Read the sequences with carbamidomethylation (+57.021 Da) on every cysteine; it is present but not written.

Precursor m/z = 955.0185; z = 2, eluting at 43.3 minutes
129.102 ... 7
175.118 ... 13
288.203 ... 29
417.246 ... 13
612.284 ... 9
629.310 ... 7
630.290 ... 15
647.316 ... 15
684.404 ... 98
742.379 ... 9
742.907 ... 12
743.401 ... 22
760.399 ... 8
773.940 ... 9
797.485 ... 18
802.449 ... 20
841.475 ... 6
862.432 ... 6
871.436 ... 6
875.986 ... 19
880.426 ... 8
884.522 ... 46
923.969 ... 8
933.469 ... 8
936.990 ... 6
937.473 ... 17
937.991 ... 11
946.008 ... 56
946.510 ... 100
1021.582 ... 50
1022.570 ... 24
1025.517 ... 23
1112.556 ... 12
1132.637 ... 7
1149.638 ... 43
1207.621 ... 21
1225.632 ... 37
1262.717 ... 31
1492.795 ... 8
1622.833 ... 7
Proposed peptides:
#1 GTFGGNIIQHSIPAVELR (99%)
Formula: C85H137N25O25
Explained intensity: 81%
Order not fixed by the main ion series: G1-T2, G5-I7, P13-V15
Annotation: 175.118 -> y1; 288.203 -> y2; 417.246 -> y3; 629.310 -> b7-18; 630.290 -> b7-17; 647.316 -> b7; 684.404 -> y6; 760.399 -> b8; 773.940 -> y14^2; 797.485 -> y7; 802.449 -> y15^2; 871.436 -> b9-17; 875.986 -> y16^2; 884.522 -> y8; 946.008 -> parent-18^2; 946.510 -> parent-17^2; 1021.582 -> y9; 1025.517 -> b10; 1112.556 -> b11; 1149.638 -> y10; 1207.621 -> b12-18; 1225.632 -> b12; 1262.717 -> y11; 1492.795 -> b15

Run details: The sample: run type: standard. Acquired with HCD fragmentation. Origin: chemical peptide synthesis.